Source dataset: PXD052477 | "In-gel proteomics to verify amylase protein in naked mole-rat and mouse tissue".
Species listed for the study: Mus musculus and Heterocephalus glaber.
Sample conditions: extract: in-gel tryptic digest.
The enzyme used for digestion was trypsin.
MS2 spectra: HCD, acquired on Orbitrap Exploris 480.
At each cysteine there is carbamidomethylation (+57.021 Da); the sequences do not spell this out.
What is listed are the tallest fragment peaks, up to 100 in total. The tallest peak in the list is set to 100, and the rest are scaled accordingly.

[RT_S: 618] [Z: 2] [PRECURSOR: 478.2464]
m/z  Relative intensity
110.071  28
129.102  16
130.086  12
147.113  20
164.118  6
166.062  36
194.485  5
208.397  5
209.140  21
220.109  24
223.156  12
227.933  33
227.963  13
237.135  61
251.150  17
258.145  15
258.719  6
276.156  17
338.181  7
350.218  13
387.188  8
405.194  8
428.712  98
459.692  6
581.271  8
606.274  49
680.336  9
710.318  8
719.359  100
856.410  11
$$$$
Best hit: VHLSNEEK [firm]
Molecular formula: C40H66N12O15; Error: +1.2 ppm; Share of listed intensity explained: 77%; Order taken from the database: S4-E6
Peak annotations: 110.071 = imm. H, 129.102 = y1-H2O, 130.086 = y1-NH3, 147.113 = y1, 209.140 = a2, 223.156 = internal HL-CO, 237.135 = b2, 251.150 = internal HL, 258.145 = y2-H2O, 276.156 = y2, 338.181 = internal HLS, 350.218 = b3, 387.188 = y3-H2O, 428.712 = y7^2, 606.274 = y5, 680.336 = b6, 719.359 = y6, 856.410 = y7